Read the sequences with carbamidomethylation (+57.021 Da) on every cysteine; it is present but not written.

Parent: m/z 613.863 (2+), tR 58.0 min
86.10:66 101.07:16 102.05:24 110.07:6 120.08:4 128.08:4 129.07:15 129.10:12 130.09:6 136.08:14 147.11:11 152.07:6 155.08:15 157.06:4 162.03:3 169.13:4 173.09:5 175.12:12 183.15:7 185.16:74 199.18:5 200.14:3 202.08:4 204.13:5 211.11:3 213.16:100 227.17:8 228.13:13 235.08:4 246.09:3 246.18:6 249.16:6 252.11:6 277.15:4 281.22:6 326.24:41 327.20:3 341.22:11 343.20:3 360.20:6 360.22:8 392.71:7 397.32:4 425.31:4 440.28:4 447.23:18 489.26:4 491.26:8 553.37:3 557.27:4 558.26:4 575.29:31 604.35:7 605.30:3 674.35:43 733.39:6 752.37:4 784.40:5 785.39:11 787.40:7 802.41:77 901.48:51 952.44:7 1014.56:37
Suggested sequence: VLLVQVQSGQR
Conf.: confident, 99%
Modified residues: none
Chemical formula: C53H95N17O16
Calculated mass: 1225.7143 Da
Protein: Hexokinase-2 (hk2, A0A671Y8X4)
Position in protein: 542-552
Stretches of unproven order: V1-L2, G9-Q10
Labelled peaks: 175.12 [y1] | 360.20 [y3] | 447.23 [y4] | 575.29 [y5] | 674.35 [y6] | 802.41 [y7] | 901.48 [y8] | 1014.56 [y9] | 213.16 [b2] | 326.24 [b3] | 425.31 [b4] | 553.37 [b5] | 557.27 [y5-H2O] | 558.26 [y5-NH3] | 784.40 [y7-H2O] | 785.39 [y7-NH3] | 392.71 [y7-H2O++] | 185.16 [a2] | 397.32 [a4] | 199.18 [int. LL-CO] | 200.14 [int. VQ-CO] | 227.17 [int. LL] | 228.13 [int. VQ] | 327.20 [int. VQV] | 341.22 [int. LVQ] | 440.28 [int. LVQV] | 86.10 [imm(L/I)] | 101.07 [imm(Q)]

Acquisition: Sample organism: Sparus aurata. Cleavage enzyme: trypsin. Analysis was carried out on Q Exactive.